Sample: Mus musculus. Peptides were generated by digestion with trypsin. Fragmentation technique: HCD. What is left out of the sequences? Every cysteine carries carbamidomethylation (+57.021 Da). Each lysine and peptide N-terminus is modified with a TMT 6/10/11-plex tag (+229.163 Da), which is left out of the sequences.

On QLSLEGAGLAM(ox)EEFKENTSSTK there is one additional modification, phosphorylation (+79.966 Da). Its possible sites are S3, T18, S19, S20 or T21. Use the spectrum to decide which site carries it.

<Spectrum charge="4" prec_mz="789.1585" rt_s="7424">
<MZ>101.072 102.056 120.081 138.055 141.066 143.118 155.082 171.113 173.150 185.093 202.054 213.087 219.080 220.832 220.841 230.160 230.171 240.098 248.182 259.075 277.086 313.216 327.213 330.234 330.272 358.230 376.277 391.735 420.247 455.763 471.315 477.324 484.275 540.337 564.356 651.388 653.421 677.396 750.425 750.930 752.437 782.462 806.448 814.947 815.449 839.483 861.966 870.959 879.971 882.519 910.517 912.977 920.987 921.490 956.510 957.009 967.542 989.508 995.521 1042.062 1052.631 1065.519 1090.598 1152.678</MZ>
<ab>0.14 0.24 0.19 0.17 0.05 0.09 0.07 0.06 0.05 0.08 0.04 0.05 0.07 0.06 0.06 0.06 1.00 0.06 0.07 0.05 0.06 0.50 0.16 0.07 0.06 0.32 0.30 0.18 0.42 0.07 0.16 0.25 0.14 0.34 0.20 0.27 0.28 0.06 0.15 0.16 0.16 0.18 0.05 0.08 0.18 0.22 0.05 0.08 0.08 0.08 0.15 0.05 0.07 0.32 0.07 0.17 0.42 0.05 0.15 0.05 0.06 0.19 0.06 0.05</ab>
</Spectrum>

S3 fits y9++ at 750.425, y5 at 752.437 and b8 at 1065.519; the alternative, T18, fails to. Ion evidence (y4 at 651.388, y5 at 752.437 and b8 at 1065.519) fits S3, not S19. y3 at 564.356, y4 at 651.388 and b8 at 1065.519 can be explained by S3 but not by S20. Modified at S3: QLS(ph)LEGAGLAM(ox)EEFKENTSSTK.

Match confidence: almost certain, 99%
Annotation:
mz,ion
101.07,Q immonium
102.06,E immonium
120.08,F immonium
143.12,internal GL-CO
171.11,internal GL
219.08,internal AM(ox)
230.16,y2-H2O++
230.17,cleaved tag
259.08,internal M(ox)E-H2O
277.09,internal M(ox)E
330.23,a1
358.23,b1
376.28,y1
471.32,b2
477.32,y2
540.34,b3-H3PO4
564.36,y3
651.39,y4
653.42,b4-H3PO4
750.43,y9++
750.93,y9++ 13C
752.44,y5
782.46,b5-H3PO4
814.95,y10++
839.48,b6-H3PO4
870.96,y11-NH3++
910.52,b7-H3PO4
967.54,b8-H3PO4
995.52,y7
1065.52,b8